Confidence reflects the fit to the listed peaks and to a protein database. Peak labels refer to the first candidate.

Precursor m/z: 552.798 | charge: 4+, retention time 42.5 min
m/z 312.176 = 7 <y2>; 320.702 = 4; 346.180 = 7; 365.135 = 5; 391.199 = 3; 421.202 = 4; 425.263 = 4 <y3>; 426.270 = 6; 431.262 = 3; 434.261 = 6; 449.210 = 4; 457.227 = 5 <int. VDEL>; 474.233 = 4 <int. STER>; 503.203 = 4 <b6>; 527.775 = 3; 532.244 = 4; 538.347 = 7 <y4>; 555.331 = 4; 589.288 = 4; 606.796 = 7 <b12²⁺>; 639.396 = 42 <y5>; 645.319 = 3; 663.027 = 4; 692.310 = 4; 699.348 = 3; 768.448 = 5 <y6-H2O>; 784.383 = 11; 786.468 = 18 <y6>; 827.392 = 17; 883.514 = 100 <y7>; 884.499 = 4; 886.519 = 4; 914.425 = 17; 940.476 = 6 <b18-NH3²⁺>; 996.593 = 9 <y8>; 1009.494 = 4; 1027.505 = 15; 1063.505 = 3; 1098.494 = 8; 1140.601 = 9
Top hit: GGASTERPVDELLPFTLIHR [high]
PTMs: none
Molecular formula: C98H158N28O30
Calculated monoisotopic mass: 2207.1699 Da
Matched intensity: 57%
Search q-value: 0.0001
Protein match: SalR-family ligand-binding transcriptional regulator (CCNA_02401, A0A0H3CAD0)
Location: 323-342
Precursor neutral mass: 2207.163 Da

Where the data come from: The sample material stems from Caulobacter vibrioides NA1000. Washed cell pellets lysed by pressure disruption with 0.01% SDS; FASP with DTT/iodoacetamide and overnight trypsin digestion; nanoElute C18 25 cm nano-LC coupled to timsTOF Pro, DDA-PASEF, Mascot search. Experimental condition: strain: NA1000; material: whole cells. Proteolysis was carried out with trypsin. The data come from timsTOF Pro.